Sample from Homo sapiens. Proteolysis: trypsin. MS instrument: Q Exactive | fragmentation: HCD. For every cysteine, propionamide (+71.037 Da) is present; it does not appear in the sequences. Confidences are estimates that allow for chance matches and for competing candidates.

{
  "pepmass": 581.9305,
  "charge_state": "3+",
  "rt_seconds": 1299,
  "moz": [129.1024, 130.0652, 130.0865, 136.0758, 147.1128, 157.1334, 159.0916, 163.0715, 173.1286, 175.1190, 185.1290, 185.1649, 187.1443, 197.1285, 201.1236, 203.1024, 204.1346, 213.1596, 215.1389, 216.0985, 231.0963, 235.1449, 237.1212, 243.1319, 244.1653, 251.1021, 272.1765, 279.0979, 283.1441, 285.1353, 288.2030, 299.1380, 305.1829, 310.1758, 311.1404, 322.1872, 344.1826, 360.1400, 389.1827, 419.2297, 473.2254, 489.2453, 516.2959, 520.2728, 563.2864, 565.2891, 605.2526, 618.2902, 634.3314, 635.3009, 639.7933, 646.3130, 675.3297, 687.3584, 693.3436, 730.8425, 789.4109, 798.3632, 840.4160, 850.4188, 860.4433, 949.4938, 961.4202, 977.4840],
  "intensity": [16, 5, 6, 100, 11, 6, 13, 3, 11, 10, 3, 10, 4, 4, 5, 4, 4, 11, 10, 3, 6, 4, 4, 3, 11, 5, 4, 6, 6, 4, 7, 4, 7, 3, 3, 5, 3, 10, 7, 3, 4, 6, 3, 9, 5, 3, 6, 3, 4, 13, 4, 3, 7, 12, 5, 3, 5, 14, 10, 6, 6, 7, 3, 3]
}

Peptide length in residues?
Peptide length = 14 residues.

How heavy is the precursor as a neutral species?
The m/z less the proton mass (1.00728), all multiplied by 3, is 1742.770 Da.

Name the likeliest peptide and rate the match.
TEEIFYYYDTNTGK
Confidence: 0.99

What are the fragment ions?
129.10 (y1-H2O) | 130.09 (y1-NH3) | 136.08 (Imm-Y) | 147.11 (y1) | 203.10 (a2) | 204.13 (y2) | 231.10 (b2) | 305.18 (y3) | 360.14 (b3) | 419.23 (y4) | 473.23 (b4) | 520.27 (y5) | 635.30 (y6) | 798.36 (y7) | 961.42 (y8)